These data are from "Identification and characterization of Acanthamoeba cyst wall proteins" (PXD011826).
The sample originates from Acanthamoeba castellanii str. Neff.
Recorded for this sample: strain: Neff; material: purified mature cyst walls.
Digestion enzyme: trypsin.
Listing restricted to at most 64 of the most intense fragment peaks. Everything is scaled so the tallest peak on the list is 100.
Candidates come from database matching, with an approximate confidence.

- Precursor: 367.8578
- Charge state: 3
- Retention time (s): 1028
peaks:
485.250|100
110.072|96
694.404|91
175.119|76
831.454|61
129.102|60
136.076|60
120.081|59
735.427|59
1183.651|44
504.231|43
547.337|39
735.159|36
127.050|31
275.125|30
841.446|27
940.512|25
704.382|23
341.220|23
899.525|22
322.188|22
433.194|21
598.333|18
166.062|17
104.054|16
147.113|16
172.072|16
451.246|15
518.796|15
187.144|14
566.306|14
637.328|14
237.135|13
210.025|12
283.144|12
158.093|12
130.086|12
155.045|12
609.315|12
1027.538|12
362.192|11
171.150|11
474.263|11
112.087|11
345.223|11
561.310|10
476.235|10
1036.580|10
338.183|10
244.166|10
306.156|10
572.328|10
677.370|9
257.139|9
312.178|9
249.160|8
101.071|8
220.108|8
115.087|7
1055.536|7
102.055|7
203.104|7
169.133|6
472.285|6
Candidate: HHSAALYFR
Est. probability: 99%
Other contenders: nothing close
PTMs: none
Chemical formula: C51H72N16O12
Monoisotopic mass: 1100.5516 Da
Precursor error: +0.0 ppm
Source protein: C2 domain containing protein (ACA1_077030, L8GL98)
Organism: Acanthamoeba castellanii
Neutral mass: 1100.552 Da
Labelled peaks: 110.072 imm. H, 112.087 imm. R-NH3, 120.081 imm. F, 136.076 imm. Y, 158.093 y1-NH3, 175.119 y1, 275.125 b2, 322.188 y2, 362.192 y6-NH3^2, 433.194 b4, 476.235 a5, 485.250 y3, 504.231 b5, 598.333 y4